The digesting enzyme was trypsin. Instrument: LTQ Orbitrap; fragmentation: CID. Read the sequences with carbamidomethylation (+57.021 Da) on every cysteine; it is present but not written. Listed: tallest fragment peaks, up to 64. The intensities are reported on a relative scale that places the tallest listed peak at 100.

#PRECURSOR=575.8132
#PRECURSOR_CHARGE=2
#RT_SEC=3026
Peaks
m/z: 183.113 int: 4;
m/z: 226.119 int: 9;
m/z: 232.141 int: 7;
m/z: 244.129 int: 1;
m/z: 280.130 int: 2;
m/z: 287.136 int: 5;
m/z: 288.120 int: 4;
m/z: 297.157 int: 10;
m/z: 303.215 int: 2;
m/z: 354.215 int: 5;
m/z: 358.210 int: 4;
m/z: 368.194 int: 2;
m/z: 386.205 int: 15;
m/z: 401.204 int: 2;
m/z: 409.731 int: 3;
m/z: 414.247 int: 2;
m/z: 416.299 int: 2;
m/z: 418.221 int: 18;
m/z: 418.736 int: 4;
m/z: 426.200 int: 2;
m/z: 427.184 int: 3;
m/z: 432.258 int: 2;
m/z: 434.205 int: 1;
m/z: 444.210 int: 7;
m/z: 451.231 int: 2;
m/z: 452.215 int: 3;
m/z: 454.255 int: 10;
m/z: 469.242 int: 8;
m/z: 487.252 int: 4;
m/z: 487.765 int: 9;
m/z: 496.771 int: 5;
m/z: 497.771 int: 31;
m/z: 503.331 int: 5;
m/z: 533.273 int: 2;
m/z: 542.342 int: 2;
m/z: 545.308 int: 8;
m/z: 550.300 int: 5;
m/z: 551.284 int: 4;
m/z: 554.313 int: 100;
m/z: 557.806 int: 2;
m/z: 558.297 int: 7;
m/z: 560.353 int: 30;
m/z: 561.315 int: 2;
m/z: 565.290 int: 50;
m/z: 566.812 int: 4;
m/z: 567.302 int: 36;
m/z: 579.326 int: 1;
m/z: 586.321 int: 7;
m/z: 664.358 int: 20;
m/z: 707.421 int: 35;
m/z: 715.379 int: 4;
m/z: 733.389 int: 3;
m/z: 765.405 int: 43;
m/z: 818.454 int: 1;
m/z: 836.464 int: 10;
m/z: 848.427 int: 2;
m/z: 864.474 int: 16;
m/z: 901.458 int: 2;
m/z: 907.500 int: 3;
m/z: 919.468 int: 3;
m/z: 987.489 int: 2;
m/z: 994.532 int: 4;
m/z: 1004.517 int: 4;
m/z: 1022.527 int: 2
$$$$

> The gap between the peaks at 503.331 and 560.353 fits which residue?
The gap is 57.022, which matches glycine (G), residue mass 57.021.

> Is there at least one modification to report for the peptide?
Yes. Modification list: carbamylation on the N-terminus.

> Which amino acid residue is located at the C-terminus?
Residue: lysine (K).

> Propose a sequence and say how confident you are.
(+43.01)-LSAEFGSLRK
Confidence in the match: 0.85

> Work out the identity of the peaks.
303.215 (y2), 416.299 (y3), 503.331 (y4), 560.353 (y5), 707.421 (y6), 354.215 (y6++), 836.464 (y7), 418.736 (y7++), 907.500 (y8), 454.255 (y8++), 994.532 (y9), 497.771 (y9++), 244.129 (b2), 444.210 (b4), 1004.517 (b9), 542.342 (y5-H2O), 818.454 (y7-H2O), 409.731 (y7-H2O++), 226.119 (b2-H2O), 297.157 (b3-H2O), 426.200 (b4-H2O), 987.489 (b9-NH3), 566.812 (precursor-H2O++), 567.302 (precursor-NH3++), 288.120 (int(SAE)), 414.247 (int(GSLR))

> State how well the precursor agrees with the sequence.
We calculate m/z 575.8144, so the error is -2.1 ppm.

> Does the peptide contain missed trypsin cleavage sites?
1 (after R9).

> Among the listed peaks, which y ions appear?
y2, y3, y4, y5, y6, y7, y8 and y9.

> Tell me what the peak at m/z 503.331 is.
The peak at m/z 503.331 is y4: the last 4 residues (SLRK), charge 1+.